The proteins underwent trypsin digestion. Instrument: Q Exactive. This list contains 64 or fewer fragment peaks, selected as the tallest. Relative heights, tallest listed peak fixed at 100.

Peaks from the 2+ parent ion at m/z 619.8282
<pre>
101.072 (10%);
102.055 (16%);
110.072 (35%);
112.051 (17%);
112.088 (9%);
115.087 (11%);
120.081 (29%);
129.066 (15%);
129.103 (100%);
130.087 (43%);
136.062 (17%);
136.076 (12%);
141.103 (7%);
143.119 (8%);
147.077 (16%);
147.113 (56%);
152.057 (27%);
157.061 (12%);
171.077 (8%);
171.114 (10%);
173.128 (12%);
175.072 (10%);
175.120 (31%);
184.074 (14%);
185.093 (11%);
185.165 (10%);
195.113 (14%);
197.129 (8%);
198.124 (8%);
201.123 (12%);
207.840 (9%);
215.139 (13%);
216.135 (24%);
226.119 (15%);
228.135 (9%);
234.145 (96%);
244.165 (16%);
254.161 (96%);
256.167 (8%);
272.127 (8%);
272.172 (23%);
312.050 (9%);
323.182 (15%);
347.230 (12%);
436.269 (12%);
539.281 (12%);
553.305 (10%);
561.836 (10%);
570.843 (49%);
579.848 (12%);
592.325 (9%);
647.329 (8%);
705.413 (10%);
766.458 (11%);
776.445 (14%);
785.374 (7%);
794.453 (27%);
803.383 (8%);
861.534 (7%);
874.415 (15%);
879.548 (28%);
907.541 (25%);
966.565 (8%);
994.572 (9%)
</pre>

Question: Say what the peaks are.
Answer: 112.088 is R-NH3 immonium | 129.103 is y(1)-H2O | 130.087 is y(1)-NH3 | 147.077 is int SS-CO | 147.113 is y(1) | 157.061 is int SS-H2O | 173.128 is int LS-CO | 175.072 is int SS | 201.123 is int LS | 216.135 is y(2)-H2O | 234.145 is y(2) | 254.161 is b(2) | 323.182 is b(3)-H3PO4 | 347.230 is y(3) | 436.269 is b(4)-H3PO4 | 570.843 is p-H3PO4(2+) | 592.325 is y(6) | 647.329 is b(5) | 705.413 is y(7) | 794.453 is b(8)-H3PO4 | 803.383 is b(7)-H2O | 874.415 is b(8)-H2O | 907.541 is b(9)-H3PO4 | 994.572 is b(10)-H3PO4

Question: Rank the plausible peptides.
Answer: RPS(+79.97)LLSSAISK
Probability: 0.99
Alternative assignments: none close

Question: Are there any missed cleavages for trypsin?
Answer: None were missed.